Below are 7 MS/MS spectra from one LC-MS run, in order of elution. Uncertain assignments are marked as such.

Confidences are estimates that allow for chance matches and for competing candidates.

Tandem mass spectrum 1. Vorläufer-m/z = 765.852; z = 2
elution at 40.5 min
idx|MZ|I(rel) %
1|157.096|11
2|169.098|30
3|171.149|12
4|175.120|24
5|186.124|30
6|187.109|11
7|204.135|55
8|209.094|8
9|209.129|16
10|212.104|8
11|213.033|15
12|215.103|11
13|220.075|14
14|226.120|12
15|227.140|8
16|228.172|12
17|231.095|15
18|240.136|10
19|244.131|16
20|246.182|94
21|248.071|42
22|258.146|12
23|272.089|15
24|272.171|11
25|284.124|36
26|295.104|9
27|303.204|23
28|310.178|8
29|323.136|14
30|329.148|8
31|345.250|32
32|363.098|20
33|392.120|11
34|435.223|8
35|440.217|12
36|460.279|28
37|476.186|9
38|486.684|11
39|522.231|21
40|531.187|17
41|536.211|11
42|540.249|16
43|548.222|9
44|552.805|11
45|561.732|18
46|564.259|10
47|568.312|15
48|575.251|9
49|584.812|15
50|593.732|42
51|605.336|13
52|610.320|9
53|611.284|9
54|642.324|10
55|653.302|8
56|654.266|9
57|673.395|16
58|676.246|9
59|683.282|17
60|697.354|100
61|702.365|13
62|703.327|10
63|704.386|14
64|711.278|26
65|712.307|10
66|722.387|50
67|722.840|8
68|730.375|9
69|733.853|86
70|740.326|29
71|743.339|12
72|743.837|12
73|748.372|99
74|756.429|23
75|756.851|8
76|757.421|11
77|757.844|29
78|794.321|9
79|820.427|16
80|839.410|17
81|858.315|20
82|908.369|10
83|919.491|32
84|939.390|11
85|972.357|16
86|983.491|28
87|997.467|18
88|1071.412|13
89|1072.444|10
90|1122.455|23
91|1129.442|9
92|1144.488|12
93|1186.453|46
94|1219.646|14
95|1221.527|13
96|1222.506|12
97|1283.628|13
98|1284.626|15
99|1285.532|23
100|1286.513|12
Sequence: SC[+57.0215]DK[+57.0215]YM[+15.9949]NVDVVK
Certainty: more likely than not
Measured neutral mass: 1529.689 Da
Peak identities:
246.182,y2 +VK
345.250,y3 +V
460.279,y4 +D
673.395,y6 +NV
820.427,y7 +M[+15.9949]
983.491,y8 +Y
584.812,y9²⁺ +K[+57.0215]
1283.628,y10 +D
642.324,y10²⁺
248.071,b2 +SC[+57.0215]
363.098,b3 +D
548.222,b4 +K[+57.0215]
711.278,b5 +Y
858.315,b6 +M[+15.9949]
972.357,b7 +N
486.684,b7²⁺
1071.412,b8 +V
536.211,b8²⁺
1186.453,b9 +D
593.732,b9²⁺
1285.532,b10 +V
228.172,y2-H2O
756.429,y7-CH4SO
919.491,y8-CH4SO
552.805,y9-CH4SO²⁺
610.320,y10-CH4SO²⁺
531.187,b4-NH3
794.321,b6-CH4SO
1122.455,b9-CH4SO
1221.527,b10-CH4SO
220.075,a2
683.282,a5
733.853,prec-CH4SO²⁺
756.851,prec-H2O²⁺
329.148,int. NVD
476.186,int. M[+15.9949]NVD
1284.626,y10 M+1

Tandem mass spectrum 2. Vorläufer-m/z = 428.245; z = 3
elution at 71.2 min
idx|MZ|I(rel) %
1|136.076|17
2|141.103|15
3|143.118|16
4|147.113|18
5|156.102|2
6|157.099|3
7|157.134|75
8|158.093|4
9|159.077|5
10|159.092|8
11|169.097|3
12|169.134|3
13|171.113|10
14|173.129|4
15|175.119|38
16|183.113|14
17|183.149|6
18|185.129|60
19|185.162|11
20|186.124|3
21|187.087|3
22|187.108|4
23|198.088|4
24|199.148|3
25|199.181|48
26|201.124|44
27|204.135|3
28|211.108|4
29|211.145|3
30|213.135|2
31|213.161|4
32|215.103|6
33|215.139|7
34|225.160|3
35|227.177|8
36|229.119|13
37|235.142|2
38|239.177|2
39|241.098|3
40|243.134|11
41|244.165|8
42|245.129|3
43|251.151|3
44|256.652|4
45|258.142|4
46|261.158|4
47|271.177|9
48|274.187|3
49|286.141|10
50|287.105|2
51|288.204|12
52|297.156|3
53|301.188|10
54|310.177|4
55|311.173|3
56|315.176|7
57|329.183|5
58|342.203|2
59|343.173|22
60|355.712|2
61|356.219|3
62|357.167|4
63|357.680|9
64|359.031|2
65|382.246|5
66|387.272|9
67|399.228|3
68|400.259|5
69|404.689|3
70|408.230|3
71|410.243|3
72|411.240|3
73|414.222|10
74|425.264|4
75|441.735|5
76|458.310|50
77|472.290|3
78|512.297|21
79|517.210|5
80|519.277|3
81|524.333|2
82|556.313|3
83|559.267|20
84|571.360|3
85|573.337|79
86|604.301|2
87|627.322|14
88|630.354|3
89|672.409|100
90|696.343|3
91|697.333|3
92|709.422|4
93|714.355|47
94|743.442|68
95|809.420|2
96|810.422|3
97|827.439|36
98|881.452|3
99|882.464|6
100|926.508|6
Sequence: LIEVLSDSHLR via the M+1 peak
Certainty: almost certain
Mods: none | Backbone bonds with an ion: 9 of 10 | Measured neutral mass: 1281.713 Da (M+1 peak)
Peak identities:
175.119,y1 +R
288.204,y2 +L
425.264,y3 +H
213.135,y3²⁺
512.297,y4 +S
256.652,y4²⁺
627.322,y5 +D
714.355,y6 +S
357.680,y6²⁺
827.439,y7 +L
414.222,y7²⁺
926.508,y8 +V
227.177,b2 +LI
356.219,b3 +E
158.093,y1-NH3
271.177,y2-NH3
696.343,y6-H2O
697.333,y6-NH3
519.277,y9-H2O²⁺
199.181,a2
342.203,int. IEV

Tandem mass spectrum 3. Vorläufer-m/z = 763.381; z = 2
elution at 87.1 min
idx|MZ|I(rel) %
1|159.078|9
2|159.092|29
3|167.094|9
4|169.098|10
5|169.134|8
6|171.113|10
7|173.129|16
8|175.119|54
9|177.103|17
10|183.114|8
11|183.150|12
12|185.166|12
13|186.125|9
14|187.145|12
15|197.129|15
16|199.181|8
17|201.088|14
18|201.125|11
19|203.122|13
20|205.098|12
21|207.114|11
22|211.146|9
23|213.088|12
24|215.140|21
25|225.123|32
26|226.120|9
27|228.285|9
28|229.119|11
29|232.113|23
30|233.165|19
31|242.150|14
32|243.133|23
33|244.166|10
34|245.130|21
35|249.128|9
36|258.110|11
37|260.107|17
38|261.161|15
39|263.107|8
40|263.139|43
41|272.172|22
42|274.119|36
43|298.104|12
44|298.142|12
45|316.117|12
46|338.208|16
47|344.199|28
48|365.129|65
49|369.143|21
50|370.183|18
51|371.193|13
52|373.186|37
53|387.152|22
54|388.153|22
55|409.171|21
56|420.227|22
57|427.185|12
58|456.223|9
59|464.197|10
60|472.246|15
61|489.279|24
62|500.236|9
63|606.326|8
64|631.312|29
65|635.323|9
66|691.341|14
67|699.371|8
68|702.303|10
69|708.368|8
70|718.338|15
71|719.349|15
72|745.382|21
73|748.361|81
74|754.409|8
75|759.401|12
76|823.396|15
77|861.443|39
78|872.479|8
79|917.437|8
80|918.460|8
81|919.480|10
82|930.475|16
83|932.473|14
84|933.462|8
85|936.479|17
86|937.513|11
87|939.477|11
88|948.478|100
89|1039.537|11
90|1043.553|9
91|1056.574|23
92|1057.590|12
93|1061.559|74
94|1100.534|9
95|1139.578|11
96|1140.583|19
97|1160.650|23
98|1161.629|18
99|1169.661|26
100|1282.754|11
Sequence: GFC[+57.0215]VISLGSDQSVR via the M+1 peak
Certainty: almost certain
Mods: carbamidomethylation on C3 | Backbone bonds with an ion: 9 of 13 | Measured neutral mass: 1524.747 Da (M+1 peak)
Peak identities:
175.119,y1 +R
489.279,y4 +QSV
691.341,y6 +SD
748.361,y7 +G
861.443,y8 +L
948.478,y9 +S
1061.559,y10 +I
205.098,b2 +GF
365.129,b3 +C[+57.0215]
464.197,b4 +V
930.475,y9-H2O
1043.553,y10-H2O
177.103,a2

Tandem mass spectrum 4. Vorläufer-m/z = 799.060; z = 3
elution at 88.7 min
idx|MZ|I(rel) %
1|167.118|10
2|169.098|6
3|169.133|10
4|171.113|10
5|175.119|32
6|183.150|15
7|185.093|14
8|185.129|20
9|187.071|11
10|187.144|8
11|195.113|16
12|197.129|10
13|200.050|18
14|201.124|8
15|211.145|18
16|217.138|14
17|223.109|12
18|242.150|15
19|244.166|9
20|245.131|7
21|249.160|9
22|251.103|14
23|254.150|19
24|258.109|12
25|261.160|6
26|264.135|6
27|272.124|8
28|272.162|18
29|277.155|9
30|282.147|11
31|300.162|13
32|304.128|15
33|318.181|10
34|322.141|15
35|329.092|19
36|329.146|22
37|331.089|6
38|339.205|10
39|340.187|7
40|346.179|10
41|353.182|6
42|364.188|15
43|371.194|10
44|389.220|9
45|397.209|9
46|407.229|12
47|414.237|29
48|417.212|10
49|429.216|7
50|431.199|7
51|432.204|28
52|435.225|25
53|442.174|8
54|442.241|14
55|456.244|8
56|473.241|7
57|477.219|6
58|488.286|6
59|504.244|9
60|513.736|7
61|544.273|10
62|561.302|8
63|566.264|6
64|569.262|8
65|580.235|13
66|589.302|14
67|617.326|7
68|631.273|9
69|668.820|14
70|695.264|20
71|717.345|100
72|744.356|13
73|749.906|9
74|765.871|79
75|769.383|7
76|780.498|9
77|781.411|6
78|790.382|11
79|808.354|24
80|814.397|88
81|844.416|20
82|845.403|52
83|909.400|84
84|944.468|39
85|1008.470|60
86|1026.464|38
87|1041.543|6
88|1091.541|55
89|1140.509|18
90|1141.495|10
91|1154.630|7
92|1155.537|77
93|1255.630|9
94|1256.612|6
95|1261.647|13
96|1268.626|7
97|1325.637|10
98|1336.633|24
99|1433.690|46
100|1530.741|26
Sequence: IASYLMSPPPPVNPC[+57.0215]SLHPC[+57.0215]R via the M+2 peak
Certainty: almost certain
Mods: carbamidomethylation on C15 and carbamidomethylation on C20 | Backbone bonds with an ion: 13 of 20 | Measured neutral mass: 2394.158 Da (M+2 peak)
Peak identities:
175.119,y1 +R
432.204,y3 +PC[+57.0215]
569.262,y4 +H
769.383,y6 +SL
1026.464,y8 +PC[+57.0215]
513.736,y8²⁺
1140.509,y9 +N
1336.633,y11 +PV
668.820,y11²⁺
1433.690,y12 +P
717.345,y12²⁺
1530.741,y13 +P
765.871,y13²⁺
814.397,y14²⁺ +P
185.129,b2 +IA
272.162,b3 +S
435.225,b4 +Y
167.118,b2-H2O
254.150,b3-H2O
417.212,b4-H2O
244.166,a3
407.229,a4
264.135,int. SPP-H2O
282.147,int. SPP
304.128,int. ASY-H2O
322.141,int. ASY
346.179,int. SYL-H2O
364.188,int. SYL
389.220,int. PPPP
429.216,int. LMSP
488.286,int. PPPPV

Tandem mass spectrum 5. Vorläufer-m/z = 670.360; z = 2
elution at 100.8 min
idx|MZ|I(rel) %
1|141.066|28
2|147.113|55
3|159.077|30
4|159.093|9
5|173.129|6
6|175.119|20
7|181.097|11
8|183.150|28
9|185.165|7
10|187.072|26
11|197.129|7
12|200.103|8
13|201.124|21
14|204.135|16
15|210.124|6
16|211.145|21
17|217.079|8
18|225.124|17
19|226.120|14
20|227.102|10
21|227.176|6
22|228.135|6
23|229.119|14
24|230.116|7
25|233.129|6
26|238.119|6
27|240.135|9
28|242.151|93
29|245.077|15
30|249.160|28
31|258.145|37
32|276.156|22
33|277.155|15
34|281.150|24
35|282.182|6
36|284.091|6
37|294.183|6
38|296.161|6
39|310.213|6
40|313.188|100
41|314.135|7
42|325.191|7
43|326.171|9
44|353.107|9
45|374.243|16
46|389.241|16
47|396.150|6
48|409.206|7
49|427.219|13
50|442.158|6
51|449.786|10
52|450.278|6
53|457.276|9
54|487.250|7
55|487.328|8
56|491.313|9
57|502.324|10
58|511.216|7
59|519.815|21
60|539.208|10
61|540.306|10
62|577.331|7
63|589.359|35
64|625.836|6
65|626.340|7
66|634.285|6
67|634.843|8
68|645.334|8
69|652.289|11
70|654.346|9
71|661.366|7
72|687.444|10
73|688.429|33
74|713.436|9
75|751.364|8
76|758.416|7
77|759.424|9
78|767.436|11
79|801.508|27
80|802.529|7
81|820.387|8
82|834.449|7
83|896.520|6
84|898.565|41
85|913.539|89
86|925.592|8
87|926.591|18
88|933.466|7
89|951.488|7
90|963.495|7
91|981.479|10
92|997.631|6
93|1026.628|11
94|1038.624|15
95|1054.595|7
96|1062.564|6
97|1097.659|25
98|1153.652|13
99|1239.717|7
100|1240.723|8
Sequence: ADDGT[-18.0106]PLVSLLEK
Certainty: more likely than not
Competing matches: ADD[-18.0106]GTPLVSLLEK, less likely
These differ only in where the modification sits.
Measured neutral mass: 1338.705 Da
Peak identities for the leading candidate:
147.113,y1 +K
276.156,y2 +E
389.241,y3 +L
502.324,y4 +L
589.359,y5 +S
688.429,y6 +V
801.508,y7 +L
898.565,y8 +P
449.786,y8²⁺
1038.624,y10 +GT[-18.0106]
519.815,y10²⁺
1153.652,y11 +D
577.331,y11²⁺
634.843,y12²⁺ +D
187.072,b2 +AD
442.158,b5 +DGT[-18.0106]
539.208,b6 +P
652.289,b7 +L
751.364,b8 +V
951.488,b10 +SL
258.145,y2-H2O
625.836,y12-H2O²⁺
284.091,b3-H2O
634.285,b7-H2O
820.387,b9-H2O
933.466,b10-H2O
159.077,a2
511.216,a6
238.119,int. GT[-18.0106]P
294.183,int. T[-18.0106]PL
310.213,int. PLV
626.340,y12-H2O²⁺ M+1

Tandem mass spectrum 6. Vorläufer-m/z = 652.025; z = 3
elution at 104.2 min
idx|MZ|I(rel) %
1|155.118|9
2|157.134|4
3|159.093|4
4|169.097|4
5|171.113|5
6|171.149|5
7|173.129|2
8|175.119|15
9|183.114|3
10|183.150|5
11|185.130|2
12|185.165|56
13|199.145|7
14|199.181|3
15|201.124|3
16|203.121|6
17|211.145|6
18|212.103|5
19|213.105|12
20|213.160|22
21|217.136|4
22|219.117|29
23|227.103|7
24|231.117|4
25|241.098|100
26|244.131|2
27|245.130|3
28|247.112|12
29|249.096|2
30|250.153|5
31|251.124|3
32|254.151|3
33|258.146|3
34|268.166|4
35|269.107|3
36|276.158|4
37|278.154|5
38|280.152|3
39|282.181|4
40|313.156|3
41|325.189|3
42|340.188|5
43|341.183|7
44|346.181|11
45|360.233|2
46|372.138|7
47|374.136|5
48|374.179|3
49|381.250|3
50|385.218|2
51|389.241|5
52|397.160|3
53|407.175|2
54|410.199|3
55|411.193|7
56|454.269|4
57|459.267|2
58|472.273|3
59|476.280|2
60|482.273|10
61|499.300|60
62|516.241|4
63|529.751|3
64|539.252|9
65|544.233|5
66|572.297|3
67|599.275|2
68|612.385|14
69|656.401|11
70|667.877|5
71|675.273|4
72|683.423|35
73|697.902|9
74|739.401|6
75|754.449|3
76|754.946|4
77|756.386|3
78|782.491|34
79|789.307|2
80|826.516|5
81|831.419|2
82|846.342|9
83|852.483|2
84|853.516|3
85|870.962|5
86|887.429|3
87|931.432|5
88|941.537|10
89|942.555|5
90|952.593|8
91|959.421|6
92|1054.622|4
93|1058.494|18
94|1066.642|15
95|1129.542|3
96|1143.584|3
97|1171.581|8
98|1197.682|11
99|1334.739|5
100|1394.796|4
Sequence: LVFMQHMNGIVAIPNIR via the M+1 peak
Certainty: almost certain
Mods: none | Backbone bonds with an ion: 12 of 16 | Measured neutral mass: 1953.053 Da (M+1 peak)
Peak identities:
175.119,y1 +R
499.300,y4 +PNI
250.153,y4²⁺
612.385,y5 +I
683.423,y6 +A
782.491,y7 +V
952.593,y9 +GI
1066.642,y10 +N
1197.682,y11 +M
1334.739,y12 +H
667.877,y12²⁺
870.962,y15²⁺ +FMQ
213.160,b2 +LV
360.233,b3 +F
756.386,b6 +MQH
887.429,b7 +M
1058.494,b9 +NG
529.751,b9²⁺
1171.581,b10 +I
385.218,y3-NH3
482.273,y4-NH3
185.165,a2
1143.584,a10
157.134,int. AI-CO
171.113,int. GI
183.150,int. IP-CO
185.130,int. AI
211.145,int. IP
212.103,int. PN
269.107,int. HM
282.181,int. AIP
325.189,int. IPN
381.250,int. VAIP
407.175,int. FMQ
544.233,int. FMQH

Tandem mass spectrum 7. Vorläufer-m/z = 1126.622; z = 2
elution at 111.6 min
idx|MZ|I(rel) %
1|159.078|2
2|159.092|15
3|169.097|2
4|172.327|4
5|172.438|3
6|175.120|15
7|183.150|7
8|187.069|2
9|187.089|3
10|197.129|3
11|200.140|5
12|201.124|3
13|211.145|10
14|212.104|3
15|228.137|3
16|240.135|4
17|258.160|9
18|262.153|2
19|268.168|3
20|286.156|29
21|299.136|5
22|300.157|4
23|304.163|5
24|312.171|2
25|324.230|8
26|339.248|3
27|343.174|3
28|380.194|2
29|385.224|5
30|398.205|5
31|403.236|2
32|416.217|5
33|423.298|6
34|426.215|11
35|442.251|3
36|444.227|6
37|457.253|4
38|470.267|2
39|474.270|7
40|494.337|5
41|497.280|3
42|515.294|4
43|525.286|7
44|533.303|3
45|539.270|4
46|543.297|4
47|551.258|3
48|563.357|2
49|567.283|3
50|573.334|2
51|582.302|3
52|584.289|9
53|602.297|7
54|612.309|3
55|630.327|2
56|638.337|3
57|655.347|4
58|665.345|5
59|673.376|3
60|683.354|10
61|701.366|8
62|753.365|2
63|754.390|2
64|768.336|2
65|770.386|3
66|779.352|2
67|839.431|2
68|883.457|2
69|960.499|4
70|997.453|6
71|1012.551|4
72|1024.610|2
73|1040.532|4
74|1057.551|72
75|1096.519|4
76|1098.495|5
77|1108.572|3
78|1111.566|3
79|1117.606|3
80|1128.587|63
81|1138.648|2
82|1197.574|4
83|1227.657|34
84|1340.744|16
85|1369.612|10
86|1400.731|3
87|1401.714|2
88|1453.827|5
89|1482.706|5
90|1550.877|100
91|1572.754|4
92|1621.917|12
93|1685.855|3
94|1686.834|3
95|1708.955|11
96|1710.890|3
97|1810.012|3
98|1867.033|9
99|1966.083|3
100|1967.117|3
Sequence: VWVGTSAPLLVAPGGC[+57.0215]LVAVER via the M+1 peak
Certainty: almost certain
Mods: carbamidomethylation on C16 | Backbone bonds with an ion: 17 of 21 | Measured neutral mass: 2251.229 Da (M+1 peak)
Peak identities:
175.120,y1 +R
304.163,y2 +E
403.236,y3 +V
474.270,y4 +A
573.334,y5 +V
960.499,y9
1057.551,y10 +P
1128.587,y11 +A
1227.657,y12 +V
1340.744,y13 +L
1453.827,y14 +L
1550.877,y15 +P
1621.917,y16 +A
1708.955,y17 +S
1810.012,y18 +T
1867.033,y19 +G
1966.083,y20 +V
286.156,b2 +VW
385.224,b3 +V
442.251,b4 +G
543.297,b5 +T
630.327,b6 +S
701.366,b7 +A
1040.532,y10-NH3
1111.566,y11-NH3
525.286,b5-H2O
683.354,b7-H2O
258.160,a2
1117.606,prec-NH3²⁺
159.078,int. GT
169.097,int. AP
183.150,int. PL-CO
211.145,int. PL
212.104,int. PGG
268.168,int. VAP
300.157,int. AVE
324.230,int. PLL
423.298,int. PLLV
444.227,int. WVGT
494.337,int. PLLVA
584.289,int. PGGC[+57.0215]LV
159.092,W immonium

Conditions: Organism of origin: Bombyx mori. Experimental condition: material: whole animal; time: pupa, day 3 post-pupation; stage: pupa. Cleaved with trypsin. The mass spectrometer used was Orbitrap Exploris 480, with HCD as the fragmentation method.